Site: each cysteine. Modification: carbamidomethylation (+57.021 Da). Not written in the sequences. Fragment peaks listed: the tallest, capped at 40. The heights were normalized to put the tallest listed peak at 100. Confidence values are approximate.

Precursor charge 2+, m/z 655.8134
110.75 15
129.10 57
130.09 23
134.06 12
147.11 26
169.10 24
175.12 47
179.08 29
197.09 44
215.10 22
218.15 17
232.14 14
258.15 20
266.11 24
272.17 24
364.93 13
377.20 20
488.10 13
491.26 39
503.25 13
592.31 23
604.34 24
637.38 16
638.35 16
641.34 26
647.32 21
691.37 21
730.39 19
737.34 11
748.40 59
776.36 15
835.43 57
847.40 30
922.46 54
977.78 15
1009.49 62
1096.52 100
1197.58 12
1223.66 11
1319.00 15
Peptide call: (ac)-ATSSSSGSLSATGR (very strong)
Mods: acetylation on the N-terminus; Chemical formula: C50H87N17O24; Error: +1.0 ppm; Explained intensity: 54%; Bonds covered: 11 of 13; Protein: Lamin-B2 (LMNB2, Q03252); Position in protein: 417-430; Observed mass: 1309.612 Da; Order taken from the database: S10-T12
Marked peaks: y1 175.12 | b2-18 197.09 | b2 215.10 | y2 232.14 | internal GSL 258.15 | y5 491.26 | y6 604.34 | y7 691.37 | y8-18 730.39 | y8 748.40 | y9 835.43 | y10 922.46 | y11 1009.49 | y12 1096.52 | y13 1197.58

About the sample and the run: The sample analysed here came from Homo sapiens. Proteins were proteolysed with trypsin. Fragmentation was done with HCD.